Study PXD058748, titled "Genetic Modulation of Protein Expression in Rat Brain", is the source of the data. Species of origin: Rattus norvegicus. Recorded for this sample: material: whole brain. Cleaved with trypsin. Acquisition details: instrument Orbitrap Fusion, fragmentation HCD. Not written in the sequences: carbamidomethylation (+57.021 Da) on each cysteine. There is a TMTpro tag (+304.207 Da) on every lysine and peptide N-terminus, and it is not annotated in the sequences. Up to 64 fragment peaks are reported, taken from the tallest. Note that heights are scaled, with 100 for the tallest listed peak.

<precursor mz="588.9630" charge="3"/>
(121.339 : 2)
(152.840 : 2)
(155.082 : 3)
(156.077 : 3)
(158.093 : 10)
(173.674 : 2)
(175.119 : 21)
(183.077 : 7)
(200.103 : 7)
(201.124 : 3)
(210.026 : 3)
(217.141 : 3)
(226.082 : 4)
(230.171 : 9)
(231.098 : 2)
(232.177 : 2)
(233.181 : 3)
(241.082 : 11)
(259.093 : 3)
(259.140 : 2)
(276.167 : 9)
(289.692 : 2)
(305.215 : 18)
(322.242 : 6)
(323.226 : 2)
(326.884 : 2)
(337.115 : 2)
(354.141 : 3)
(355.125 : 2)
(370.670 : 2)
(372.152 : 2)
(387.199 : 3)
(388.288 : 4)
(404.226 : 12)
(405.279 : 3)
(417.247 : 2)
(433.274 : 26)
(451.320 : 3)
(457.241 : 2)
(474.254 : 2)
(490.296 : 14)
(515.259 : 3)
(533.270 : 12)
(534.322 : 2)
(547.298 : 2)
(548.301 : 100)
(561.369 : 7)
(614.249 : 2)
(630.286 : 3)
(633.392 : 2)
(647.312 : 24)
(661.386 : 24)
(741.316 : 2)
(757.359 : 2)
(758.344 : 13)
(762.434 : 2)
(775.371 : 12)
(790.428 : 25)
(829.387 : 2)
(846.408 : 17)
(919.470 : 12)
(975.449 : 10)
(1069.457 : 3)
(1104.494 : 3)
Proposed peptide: QDLEEAQNEQTR
Reliability: confident, 99%
Calculated mass: 1763.8611 Da | Share of listed intensity explained: 79% | Bond coverage: 11 of 11 | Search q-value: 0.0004 | From protein: Kinesin-like protein KIF3C (Kif3c, O55165) | Neutral mass: 1763.867 Da
Fragment matches:
y1-NH3: 158.093
y1: 175.119
int(AQ): 200.103
int(EE-CO): 231.098
int(EE-H2O): 241.082
int(EE): 259.093
y2-NH3: 259.140
y2: 276.167
cleaved tag: 305.215
int(QNE-H2O): 354.141
int(QNE): 372.152
y3-NH3: 387.199
y3: 404.226
a1: 405.279
b1: 433.274
y4-H2O: 515.259
y4: 533.270
b2: 548.301
y5-NH3: 630.286
a3: 633.392
y5: 647.312
b3: 661.386
y6-H2O: 757.359
y6-NH3: 758.344
a4: 762.434
y6: 775.371
b4: 790.428
y7-NH3: 829.387
y7: 846.408
b5: 919.470
y8: 975.449
y9: 1104.494